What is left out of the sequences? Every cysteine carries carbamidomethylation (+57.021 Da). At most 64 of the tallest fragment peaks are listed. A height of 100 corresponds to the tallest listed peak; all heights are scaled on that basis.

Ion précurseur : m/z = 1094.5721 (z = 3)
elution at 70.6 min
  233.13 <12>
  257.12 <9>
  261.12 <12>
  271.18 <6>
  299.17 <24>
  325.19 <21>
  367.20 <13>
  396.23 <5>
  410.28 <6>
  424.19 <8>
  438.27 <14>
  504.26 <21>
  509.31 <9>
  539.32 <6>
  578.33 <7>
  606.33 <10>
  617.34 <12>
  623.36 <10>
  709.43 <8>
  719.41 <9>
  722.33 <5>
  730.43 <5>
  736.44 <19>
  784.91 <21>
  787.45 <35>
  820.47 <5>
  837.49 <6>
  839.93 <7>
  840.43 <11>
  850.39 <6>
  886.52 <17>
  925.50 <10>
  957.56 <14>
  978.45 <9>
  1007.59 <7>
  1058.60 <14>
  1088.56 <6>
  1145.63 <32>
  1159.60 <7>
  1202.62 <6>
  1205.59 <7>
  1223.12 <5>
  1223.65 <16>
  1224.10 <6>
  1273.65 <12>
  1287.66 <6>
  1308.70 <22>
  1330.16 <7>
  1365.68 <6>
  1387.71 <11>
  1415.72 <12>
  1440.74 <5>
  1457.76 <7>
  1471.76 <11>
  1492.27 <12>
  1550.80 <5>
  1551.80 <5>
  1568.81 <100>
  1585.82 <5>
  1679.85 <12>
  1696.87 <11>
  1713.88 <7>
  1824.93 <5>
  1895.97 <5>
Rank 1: IGQPLNITGLTDYAQQPYYSTAVGLLHYGK (confidence 99%)
Molecular formula: C151H229N37O45; Calculated monoisotopic mass: 3280.6768 Da; Precursor mass error: +5.4 ppm; Bonds covered: 21 of 29; Source protein: Cell division protein FtsA (ftsA, A0A6L9JPP8); Residues: 358-387; Taxon: Photorhabdus laumondii; Measured neutral mass: 3280.694 Da; Stretches of unproven order: I1-Q3, P4-L5, G9-L10, T11-Y13, Y28-K30
Peak annotations: internal PY-CO (233.13), internal QQ (257.12), internal PY (261.12), a3 (271.18), b3 (299.17), internal PLN (325.19), y3 (367.20), internal GQPL (396.23), internal PYY (424.19), internal PLNI (438.27), y4 (504.26), b5 (509.31), internal PLNIT (539.32), b6-NH3 (606.33), y5 (617.34), b6 (623.36), b7-NH3 (719.41), y6 (730.43), b7 (736.44), y14++ (784.91), y7 (787.45), b8 (837.49), y15-H2O++ (839.93), y15-NH3++ (840.43), y8 (886.52), y9 (957.56), b10 (1007.59), y10 (1058.60), precursor-H2O+++ (1088.56), y11 (1145.63), y22++ (1223.12), y23++ (1273.65), y12 (1308.70), b14-NH3 (1440.74), b14 (1457.76), y13 (1471.76), y27++ (1492.27), y14-H2O (1550.80), y14-NH3 (1551.80), y14 (1568.81), b15 (1585.82), y15-NH3 (1679.85), y15 (1696.87), b16 (1713.88), y16 (1824.93), y17 (1895.97)

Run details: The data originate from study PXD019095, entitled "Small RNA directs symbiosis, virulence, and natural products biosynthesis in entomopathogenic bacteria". Species: Photorhabdus laumondii. Cleavage enzyme: trypsin. Run on Q Exactive.